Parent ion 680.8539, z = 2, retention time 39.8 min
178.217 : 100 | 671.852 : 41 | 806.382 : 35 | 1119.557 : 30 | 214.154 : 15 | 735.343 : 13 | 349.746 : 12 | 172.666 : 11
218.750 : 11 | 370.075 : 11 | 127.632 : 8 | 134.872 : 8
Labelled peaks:
ion	m/z
a2	214.15
prec-H2O²⁺	671.85
y7	735.34
y8	806.38
y10	1119.56
Suggested sequence: QIAK[GG]AMEATGAR (90%)
Mods: a diglycine remnant of ubiquitin on K4
Precursor mass error: +0.3 ppm
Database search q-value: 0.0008
Source protein: Probable E3 ubiquitin-protein ligase HERC1 (HERC1, Q15751)
Position in protein: 2766-2777
Species: Homo sapiens
Measured neutral mass: 1359.693 Da
Order not shown by the fragments: Q1-I2, A3-K4, M6-R12

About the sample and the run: The sample analysed here came from Homo sapiens. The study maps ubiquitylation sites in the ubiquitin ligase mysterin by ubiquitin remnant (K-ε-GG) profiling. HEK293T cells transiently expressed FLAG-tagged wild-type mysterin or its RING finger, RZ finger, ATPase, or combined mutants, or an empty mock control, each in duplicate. Digestion protease: trypsin. Note that the data were acquired on Orbitrap Fusion Lumos with HCD fragmentation.